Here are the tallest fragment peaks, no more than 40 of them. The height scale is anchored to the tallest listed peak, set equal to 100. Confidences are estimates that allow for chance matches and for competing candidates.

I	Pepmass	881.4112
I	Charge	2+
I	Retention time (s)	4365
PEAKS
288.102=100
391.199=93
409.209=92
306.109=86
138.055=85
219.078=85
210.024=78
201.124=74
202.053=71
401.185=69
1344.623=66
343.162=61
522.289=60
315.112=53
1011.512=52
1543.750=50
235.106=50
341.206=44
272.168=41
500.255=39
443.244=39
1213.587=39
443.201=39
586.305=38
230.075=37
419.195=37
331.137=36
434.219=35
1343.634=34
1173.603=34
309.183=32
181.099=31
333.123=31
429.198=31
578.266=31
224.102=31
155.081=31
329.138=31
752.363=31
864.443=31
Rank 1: AM[Oxidation]SIMNSFINDIFDK, 99%
Intensity explained: 48%
Bonds covered: 7 of 14
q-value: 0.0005
Source protein: Histone H2B (CHLRE_01g062172v5, A8JCT1)
Measured neutral mass: 1760.808 Da
Residues whose order the peaks leave open: A1-M2, M5-S7, I9-D11, F13-K15
Peaks accounted for: 409.209 [y3], 522.289 [y4], 864.443 [y7], 1011.512 [y8], 1343.634 [y11], 1543.750 [y13], 219.078 [b2], 306.109 [b3], 419.195 [b4], 391.199 [y3-H2O], 155.081 [b2-CH4SO], 288.102 [b3-H2O], 401.185 [b4-H2O], 315.112 [internal-MNS-H2O], 333.123 [internal-MNS], 343.162 [internal-IND]

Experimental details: Biological source: Chlamydomonas reinhardtii. The study examines how the green alga Chlamydomonas reinhardtii adapts to moderate salt stress, which raises neutral lipid content without slowing growth. Exponential-phase cultures were given 0.1 M NaCl or plain TAP medium for 24 hours, and the nuclear proteome was compared in three biological replicates per condition. Experimental condition: strain: CC-503 cw92 mt+; material: cells; extract: nuclear proteins; medium: TAP medium; time: 24 h. The digestion used trypsin. Acquisition was done on maXis.